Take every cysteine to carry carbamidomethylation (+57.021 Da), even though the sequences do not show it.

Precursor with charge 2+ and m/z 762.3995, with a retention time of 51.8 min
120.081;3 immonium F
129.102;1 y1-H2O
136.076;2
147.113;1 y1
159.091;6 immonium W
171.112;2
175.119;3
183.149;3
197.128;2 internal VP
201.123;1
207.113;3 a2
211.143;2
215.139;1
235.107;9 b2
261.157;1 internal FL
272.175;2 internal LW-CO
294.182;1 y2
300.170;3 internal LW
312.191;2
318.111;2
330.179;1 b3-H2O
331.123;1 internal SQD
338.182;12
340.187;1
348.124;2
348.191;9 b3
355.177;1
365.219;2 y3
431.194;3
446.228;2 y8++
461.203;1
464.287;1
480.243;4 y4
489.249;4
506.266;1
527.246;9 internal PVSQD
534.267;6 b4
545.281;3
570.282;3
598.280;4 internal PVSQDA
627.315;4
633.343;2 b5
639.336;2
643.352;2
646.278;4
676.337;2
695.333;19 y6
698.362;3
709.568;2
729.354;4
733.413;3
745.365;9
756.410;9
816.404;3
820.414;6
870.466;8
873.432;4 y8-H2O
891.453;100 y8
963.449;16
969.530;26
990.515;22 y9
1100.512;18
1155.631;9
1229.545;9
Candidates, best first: {"SFLWVPVSQDAFK": 0.99}
Modified residues: none
Chemical formula: C74H106N16O19
Monoisotopic mass: 1522.7820 Da
Intensity explained: 53%
From protein: ABC transmembrane type-1 domain-containing protein (PPAR00522_LOCUS13457, A0A7S0YG94)
Position in protein: 403-415
Neutral mass: 1522.784 Da
Order not fixed by the main ion series: S1-F2, P6-V7, S8-Q9

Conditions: Species of origin: Polytomella sp. SAG 198.80. Experimental condition: strain: SAG 198.80; material: cells; medium: HBP medium with butyrate (1 gC/L); time: exponential growth phase. The protease here was trypsin. Spectrometer: Q Exactive HF.